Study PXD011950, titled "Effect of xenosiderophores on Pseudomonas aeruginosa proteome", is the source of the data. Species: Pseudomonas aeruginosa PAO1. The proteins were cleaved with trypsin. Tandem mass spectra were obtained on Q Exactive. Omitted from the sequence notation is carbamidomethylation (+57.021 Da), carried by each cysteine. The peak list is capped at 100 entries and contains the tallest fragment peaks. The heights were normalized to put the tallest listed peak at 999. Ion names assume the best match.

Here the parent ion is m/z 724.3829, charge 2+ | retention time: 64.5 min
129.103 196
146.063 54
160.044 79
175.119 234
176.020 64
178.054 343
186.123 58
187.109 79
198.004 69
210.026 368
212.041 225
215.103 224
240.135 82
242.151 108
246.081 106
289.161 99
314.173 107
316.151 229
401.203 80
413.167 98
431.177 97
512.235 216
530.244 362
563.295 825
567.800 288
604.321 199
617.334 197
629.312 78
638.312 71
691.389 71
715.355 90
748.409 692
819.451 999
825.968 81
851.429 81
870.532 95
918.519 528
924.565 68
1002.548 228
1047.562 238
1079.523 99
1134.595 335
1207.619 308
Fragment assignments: 175.119 = y1 | 186.123 = GK internal | 187.109 = a2 | 215.103 = b2 | 314.173 = b3 | 316.151 = VSE internal | 401.203 = b4 | 431.177 = DVSE internal | 512.235 = b5-H2O | 530.244 = b5 | 563.295 = y5 | 567.800 = y11(2+) | 617.334 = y12(2+) | 629.312 = b6 | 691.389 = y6 | 748.409 = y7 | 819.451 = y8 | 918.519 = y9 | 1047.562 = y10 | 1134.595 = y11
Proposed sequence: VDVSEVAGKPGAYR
Confidence in the match: confident
PTMs: none
Elemental formula: C63H102N18O21
Monoisotopic mass: 1446.7467 Da
Precursor error: +3.1 ppm
Backbone bonds with an ion: 9 of 13
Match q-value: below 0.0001
Protein match: Uricase PuuD (PA2366, Q9I1B3)
Taxon: Pseudomonas aeruginosa
Precursor neutral mass: 1446.751 Da
Residues whose order the peaks leave open: V1-D2, P10-Y13